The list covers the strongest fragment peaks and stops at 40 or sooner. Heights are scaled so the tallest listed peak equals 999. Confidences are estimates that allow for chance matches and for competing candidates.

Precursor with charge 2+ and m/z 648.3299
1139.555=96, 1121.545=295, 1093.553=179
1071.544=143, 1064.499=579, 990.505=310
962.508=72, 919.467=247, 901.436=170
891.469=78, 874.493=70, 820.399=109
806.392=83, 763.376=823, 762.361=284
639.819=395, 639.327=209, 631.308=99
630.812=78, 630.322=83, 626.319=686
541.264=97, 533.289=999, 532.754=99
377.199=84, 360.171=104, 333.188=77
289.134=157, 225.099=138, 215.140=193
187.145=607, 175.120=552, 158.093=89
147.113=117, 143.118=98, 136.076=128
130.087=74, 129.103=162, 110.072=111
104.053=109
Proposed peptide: TIYRNDGVAMR
Confidence: 99%
Modifications: none | Formula: C54H90N18O17S | Share of listed intensity explained: 75% | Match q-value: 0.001 | Protein match: Methyl-coenzyme M reductase subunit gamma (mcrG, Q6LWZ6) | Neutral mass: 1294.645 Da
Ion assignments:
175.12 y1
377.20 y3
533.29 y5
762.36 y7
541.26 y9++
215.14 b2
763.38 b6
820.40 b7
919.47 b8
990.51 b9
1121.55 b10
158.09 y1-NH3
289.13 y2-NH3
360.17 y3-NH3
1064.50 y9-NH3
532.75 y9-NH3++
187.15 a2
891.47 a8
962.51 a9
1093.55 a10
639.33 precursor-H2O++
639.82 precursor-NH3++
104.05 M immonium
136.08 Y immonium

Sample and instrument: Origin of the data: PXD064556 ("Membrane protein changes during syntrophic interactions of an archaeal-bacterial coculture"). Species in the dataset: Nitratidesulfovibrio vulgaris str. Hildenborough and Methanococcus maripaludis S2. The sample: material: whole cells; medium: CCMA medium, anaerobic, 37 °C; time: stationary phase. Proteins were proteolysed with trypsin. Recorded with HCD fragmentation (instrument: Orbitrap Exploris 480).